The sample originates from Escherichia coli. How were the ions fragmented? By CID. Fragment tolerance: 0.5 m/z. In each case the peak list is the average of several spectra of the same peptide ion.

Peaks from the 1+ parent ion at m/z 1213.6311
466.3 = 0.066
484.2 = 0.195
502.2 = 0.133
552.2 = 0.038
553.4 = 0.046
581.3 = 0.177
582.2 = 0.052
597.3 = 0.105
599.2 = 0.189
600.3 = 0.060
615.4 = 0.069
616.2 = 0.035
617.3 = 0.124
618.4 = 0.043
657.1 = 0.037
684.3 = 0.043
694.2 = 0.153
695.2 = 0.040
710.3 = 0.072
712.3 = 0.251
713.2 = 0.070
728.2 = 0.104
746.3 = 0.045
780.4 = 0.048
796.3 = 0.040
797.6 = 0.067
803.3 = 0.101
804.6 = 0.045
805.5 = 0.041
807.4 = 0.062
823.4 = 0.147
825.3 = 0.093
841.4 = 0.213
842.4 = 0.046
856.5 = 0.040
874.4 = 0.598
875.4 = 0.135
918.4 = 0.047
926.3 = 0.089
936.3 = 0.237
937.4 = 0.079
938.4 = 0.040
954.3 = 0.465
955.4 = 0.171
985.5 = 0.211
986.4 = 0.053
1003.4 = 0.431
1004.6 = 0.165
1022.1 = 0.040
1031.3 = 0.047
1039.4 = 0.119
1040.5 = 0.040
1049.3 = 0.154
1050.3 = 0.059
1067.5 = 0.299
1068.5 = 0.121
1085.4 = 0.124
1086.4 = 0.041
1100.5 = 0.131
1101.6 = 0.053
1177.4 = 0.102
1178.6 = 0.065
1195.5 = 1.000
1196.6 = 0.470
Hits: {"LPEAGEDLELK": "99%"}
Modifications: none
Monoisotopic mass: 1212.6238 Da
Bond coverage: 10 of 10
Protein's organism: Escherichia coli
Stretches of unproven order: none
What each peak is:
466.3 = 0.066 "unknown"
484.2 = 0.195 "unknown"
502.2 = 0.133 "y4"
552.2 = 0.038 "unknown"
553.4 = 0.046 "unknown"
581.3 = 0.177 "unknown"
582.2 = 0.052 "unknown"
597.3 = 0.105 "b6"
599.2 = 0.189 "y5-H2O"
600.3 = 0.060 "y5-H2O M+1"
615.4 = 0.069 "unknown"
616.2 = 0.035 "unknown"
617.3 = 0.124 "y5"
618.4 = 0.043 "y5 M+1"
657.1 = 0.037 "unknown"
684.3 = 0.043 "unknown"
694.2 = 0.153 "b7-H2O"
695.2 = 0.040 "b7-H2O M+1"
710.3 = 0.072 "unknown"
712.3 = 0.251 "b7"
713.2 = 0.070 "b7 M+1"
728.2 = 0.104 "unknown"
746.3 = 0.045 "y6"
780.4 = 0.048 "unknown"
796.3 = 0.040 "unknown"
797.6 = 0.067 "unknown"
803.3 = 0.101 "y7"
804.6 = 0.045 "unknown"
805.5 = 0.041 "unknown"
807.4 = 0.062 "unknown"
823.4 = 0.147 "unknown"
825.3 = 0.093 "b8"
841.4 = 0.213 "unknown"
842.4 = 0.046 "unknown"
856.5 = 0.040 "unknown"
874.4 = 0.598 "y8"
875.4 = 0.135 "y8 M+1"
918.4 = 0.047 "unknown"
926.3 = 0.089 "unknown"
936.3 = 0.237 "b9-H2O"
937.4 = 0.079 "b9-H2O M+1"
938.4 = 0.040 "unknown"
954.3 = 0.465 "b9"
955.4 = 0.171 "b9 M+1"
985.5 = 0.211 "y9-H2O"
986.4 = 0.053 "y9-H2O M+1"
1003.4 = 0.431 "y9"
1004.6 = 0.165 "y9 M+1"
1022.1 = 0.040 "unknown"
1031.3 = 0.047 "unknown"
1039.4 = 0.119 "a10"
1040.5 = 0.040 "unknown"
1049.3 = 0.154 "unknown"
1050.3 = 0.059 "unknown"
1067.5 = 0.299 "b10"
1068.5 = 0.121 "b10 M+1"
1085.4 = 0.124 "unknown"
1086.4 = 0.041 "unknown"
1100.5 = 0.131 "y10"
1101.6 = 0.053 "y10 M+1"
1177.4 = 0.102 "unknown"
1178.6 = 0.065 "unknown"
1195.5 = 1.000 "parent-H2O"
1196.6 = 0.470 "unknown"